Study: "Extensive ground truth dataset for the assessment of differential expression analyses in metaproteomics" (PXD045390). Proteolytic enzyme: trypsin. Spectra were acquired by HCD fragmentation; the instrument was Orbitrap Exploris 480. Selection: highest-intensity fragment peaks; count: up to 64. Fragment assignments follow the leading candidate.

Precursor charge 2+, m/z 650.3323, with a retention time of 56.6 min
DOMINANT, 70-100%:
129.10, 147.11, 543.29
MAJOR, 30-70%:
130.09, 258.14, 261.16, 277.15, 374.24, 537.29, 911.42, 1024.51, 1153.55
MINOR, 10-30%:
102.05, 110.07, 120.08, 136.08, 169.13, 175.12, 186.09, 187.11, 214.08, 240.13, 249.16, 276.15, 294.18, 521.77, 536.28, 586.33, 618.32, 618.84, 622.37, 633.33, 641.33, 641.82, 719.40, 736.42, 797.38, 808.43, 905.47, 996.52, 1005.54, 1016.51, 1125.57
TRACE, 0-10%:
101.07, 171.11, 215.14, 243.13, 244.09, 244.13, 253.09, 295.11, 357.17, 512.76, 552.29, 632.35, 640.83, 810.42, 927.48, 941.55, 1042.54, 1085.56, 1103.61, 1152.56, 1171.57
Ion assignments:
- imm(F), 120.08
- y1-H2O, 129.10
- y1-NH3, 130.09
- y1, 147.11
- b2, 295.11
- p-CH4SO^2, 618.32
- p-H2O^2, 641.33
- p-NH3^2, 641.82
- y9-CH4SO, 941.55
- y9, 1005.54
- y10, 1152.56
- b10, 1153.55
What it could be:
1. FM(ox)NAIM(ox)LDGKK, 0.35
2. PNPRPADYIEK, 0.10